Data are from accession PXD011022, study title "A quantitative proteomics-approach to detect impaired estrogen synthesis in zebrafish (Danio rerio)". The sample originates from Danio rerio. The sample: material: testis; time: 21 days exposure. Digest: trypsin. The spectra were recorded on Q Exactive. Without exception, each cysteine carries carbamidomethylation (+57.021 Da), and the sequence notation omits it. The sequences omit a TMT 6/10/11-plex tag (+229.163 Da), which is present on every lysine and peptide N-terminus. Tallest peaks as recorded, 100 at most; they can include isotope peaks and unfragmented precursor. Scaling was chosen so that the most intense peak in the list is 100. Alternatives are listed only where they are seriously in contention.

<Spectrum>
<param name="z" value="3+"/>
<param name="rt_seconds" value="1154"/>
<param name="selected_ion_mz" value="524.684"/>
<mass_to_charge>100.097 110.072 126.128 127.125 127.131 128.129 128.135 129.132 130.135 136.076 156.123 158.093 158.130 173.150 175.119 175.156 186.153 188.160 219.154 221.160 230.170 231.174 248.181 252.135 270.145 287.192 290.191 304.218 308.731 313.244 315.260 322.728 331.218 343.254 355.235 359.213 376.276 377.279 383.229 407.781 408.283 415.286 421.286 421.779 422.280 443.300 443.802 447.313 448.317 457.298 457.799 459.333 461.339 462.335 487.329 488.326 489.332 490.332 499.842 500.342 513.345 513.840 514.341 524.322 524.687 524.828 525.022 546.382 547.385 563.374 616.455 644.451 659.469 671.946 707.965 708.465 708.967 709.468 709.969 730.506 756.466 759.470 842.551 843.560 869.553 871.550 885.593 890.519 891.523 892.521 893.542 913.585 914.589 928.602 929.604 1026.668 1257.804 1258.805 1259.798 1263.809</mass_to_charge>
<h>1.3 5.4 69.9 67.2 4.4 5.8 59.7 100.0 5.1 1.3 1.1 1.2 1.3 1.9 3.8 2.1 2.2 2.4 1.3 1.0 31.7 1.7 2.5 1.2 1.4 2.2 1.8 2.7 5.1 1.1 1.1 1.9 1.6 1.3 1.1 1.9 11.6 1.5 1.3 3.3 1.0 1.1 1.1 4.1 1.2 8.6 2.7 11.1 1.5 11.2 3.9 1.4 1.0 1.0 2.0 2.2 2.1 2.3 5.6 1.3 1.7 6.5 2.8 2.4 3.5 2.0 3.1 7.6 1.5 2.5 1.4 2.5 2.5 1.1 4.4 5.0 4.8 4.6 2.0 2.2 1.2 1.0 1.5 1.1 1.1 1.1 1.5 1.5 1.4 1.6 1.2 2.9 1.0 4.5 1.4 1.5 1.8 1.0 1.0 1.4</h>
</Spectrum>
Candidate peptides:
#1 GKPTAIVAK (99%)
Modified residues: only the fixed ones; Molecular formula: C64[13C]12H133N14[15N]3O17; Calculated monoisotopic mass: 1571.0379 Da; Matched intensity: 78%; Backbone bonds with an ion: 7 of 8; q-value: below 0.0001; From protein: transketolase (tktb, Q6PHI8); Protein positions: 235-243; Organism: Danio rerio; Residues whose order the peaks leave open: P3-T4
Peak annotations:
126.128 tag reporter
127.125 tag reporter
127.131 tag reporter
128.129 tag reporter
128.135 tag reporter
129.132 tag reporter
130.135 tag reporter
230.170 cleaved tag
231.174 cleaved tag 13C
252.135 internal PTA-H2O
270.145 internal PTA
287.192 b1
322.728 b2^2
355.235 internal AIVA
376.276 y1
377.279 y1 13C
383.229 internal PTAI
421.779 b4^2
422.280 b4^2 13C
447.313 y2
448.317 y2 13C
457.298 b5^2
457.799 b5^2 13C
513.840 b6^2
514.341 b6^2 13C
524.687 prec^3
525.022 prec^3 13C
546.382 y3
547.385 y3 13C
563.374 b7^2
616.455 a2
644.451 b2
659.469 y4
730.506 y5
842.551 b4
843.560 b4 13C
885.593 a5
913.585 b5
914.589 b5 13C
928.602 y7
929.604 y7 13C
1026.668 b6